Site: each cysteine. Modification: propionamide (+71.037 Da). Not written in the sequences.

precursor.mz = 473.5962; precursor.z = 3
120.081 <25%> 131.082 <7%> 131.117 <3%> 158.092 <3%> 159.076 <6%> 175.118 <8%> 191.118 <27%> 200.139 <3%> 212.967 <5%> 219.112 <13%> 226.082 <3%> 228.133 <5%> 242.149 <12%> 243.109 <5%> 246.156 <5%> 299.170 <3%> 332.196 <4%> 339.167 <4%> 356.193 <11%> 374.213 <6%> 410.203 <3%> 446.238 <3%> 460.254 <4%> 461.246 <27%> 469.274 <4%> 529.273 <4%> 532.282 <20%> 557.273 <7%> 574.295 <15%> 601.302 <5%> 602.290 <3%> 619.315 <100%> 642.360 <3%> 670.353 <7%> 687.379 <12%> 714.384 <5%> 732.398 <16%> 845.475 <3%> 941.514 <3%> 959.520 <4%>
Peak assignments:
y1 +R	175.118
y2 +A	246.156
y3 +Q	374.213
y4 +S	461.246
y5 +A	532.282
y6 +S	619.315
y7 +L	732.398
y8 +L	845.475
y9 +N	959.520
b2 +AF	219.112
b3 +L	332.196
b4 +Q	460.254
b5 +N	574.295
b6 +L	687.379
y1-NH3	158.092
y6-H2O	601.302
y6-NH3	602.290
y7-H2O	714.384
b5-NH3	557.273
b6-NH3	670.353
b9-NH3	941.514
a2	191.118
int SA-CO	131.082
int SA	159.076
int NL-CO	200.139
int NL	228.133
int LQ	242.149
int QN	243.109
int LQN	356.193
int LQNL	469.274
imm. F	120.081
Ranking:
- AFLQNLLSASQAR [very strong]
PTMs: none | Chemical formula: C62H103N19O19 | Theoretical neutral mass: 1417.7678 Da | Mass error: -0.7 ppm | Intensity explained: 92% | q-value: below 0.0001 | From protein: Fumarylacetoacetase (FAH, A5PKH3) | Location: 83-95 | Organism: Bos taurus | Neutral mass: 1417.767 Da | Order not shown by the fragments: A1-F2

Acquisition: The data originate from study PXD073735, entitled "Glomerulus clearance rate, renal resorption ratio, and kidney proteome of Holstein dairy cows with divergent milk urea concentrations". The sample material stems from Bos taurus. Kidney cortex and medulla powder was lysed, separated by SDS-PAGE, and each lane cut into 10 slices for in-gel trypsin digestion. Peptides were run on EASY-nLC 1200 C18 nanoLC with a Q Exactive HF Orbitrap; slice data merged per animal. The sample was digested using trypsin. Recorded on Q Exactive HF.